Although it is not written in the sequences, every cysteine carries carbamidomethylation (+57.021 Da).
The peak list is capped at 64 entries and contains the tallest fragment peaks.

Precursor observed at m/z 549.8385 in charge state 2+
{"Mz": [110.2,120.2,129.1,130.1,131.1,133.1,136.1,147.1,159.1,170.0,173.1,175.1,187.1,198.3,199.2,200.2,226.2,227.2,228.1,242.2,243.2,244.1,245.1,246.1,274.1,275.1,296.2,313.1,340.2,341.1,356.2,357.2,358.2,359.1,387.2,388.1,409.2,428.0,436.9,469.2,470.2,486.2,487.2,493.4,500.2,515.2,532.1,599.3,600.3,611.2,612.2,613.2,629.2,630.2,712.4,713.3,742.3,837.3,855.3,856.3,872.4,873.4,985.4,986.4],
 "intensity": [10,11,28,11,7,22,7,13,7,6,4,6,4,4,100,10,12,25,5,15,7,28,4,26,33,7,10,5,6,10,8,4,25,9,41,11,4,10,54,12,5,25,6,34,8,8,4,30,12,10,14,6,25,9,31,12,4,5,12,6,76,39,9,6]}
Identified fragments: 147.1 y1 +K; 244.1 y2 +P; 358.2 y3 +N; 486.2 y4 +K; 599.3 y5 +L; 712.4 y6 +L; 872.4 y7 +C; 436.9 y7 2+; 985.4 y8 +I; 493.4 y8 2+; 227.2 b2 +II; 387.2 b3 +C; 500.2 b4 +L; 855.3 b7 +LKN; 129.1 y1-H2O; 226.2 y2-H2O; 340.2 y3-H2O; 341.1 y3-NH3; 469.2 y4-NH3; 837.3 b7-H2O; 199.2 a2; 388.1 b3 iso1; 470.2 y4-NH3 iso1; 487.2 y4 iso1; 600.3 y5 iso1; 713.3 y6 iso1; 856.3 b7 iso1; 873.4 y7 iso1; 986.4 y8 iso1
Candidates:
- IICLLKNPK | near certain, 99%
Calculated monoisotopic mass: 1097.6631 Da
Error: -0.6 ppm
Bonds covered: 8 of 8
Observed mass: 1097.662 Da
Residues the ladder does not order: none

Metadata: The sample derives from Plasmodium berghei anka. Experimental condition: strain: ANKA; extract: anti-HA co-immunoprecipitation. Fragment tolerance: 0.5 m/z.